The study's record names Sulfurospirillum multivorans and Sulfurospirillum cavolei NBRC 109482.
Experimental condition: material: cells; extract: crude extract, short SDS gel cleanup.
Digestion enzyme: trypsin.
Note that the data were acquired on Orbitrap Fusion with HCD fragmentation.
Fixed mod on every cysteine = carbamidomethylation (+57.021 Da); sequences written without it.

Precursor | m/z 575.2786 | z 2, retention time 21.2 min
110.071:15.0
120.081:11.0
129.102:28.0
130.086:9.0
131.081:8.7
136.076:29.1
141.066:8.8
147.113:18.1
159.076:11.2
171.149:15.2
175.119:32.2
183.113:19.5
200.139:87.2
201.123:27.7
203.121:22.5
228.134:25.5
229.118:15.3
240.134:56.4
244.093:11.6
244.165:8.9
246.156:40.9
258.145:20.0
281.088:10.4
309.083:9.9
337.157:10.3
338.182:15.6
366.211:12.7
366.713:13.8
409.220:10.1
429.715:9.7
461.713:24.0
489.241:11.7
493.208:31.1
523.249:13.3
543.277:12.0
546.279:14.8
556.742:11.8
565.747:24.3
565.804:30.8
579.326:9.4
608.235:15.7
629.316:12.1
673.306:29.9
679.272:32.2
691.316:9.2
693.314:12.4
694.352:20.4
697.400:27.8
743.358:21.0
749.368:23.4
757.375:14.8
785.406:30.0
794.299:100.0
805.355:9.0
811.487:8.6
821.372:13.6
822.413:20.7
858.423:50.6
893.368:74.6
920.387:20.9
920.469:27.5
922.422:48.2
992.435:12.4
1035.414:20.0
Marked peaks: 175.12: y1+ | 246.16: y2+ | 409.22: y3+ | 546.28: y4+ | 693.31: y5+ | 821.37: y6+ | 922.42: y7+ | 461.71: y7++ | 228.13: b2+ | 629.32: y5-CH4SO+ | 757.38: y6-CH4SO+ | 858.42: y7-CH4SO+ | 429.72: y7-CH4SO++ | 200.14: a2+ | 543.28: parent-CH4SO++ | 110.07: immonium H | 136.08: immonium Y
What it could be:
* NITQM(+15.99)HYAR	0.99
Mods: oxidation on M5
Explained intensity: 31%
Bonds covered: 7 of 8
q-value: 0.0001
Stretches of unproven order: N1-I2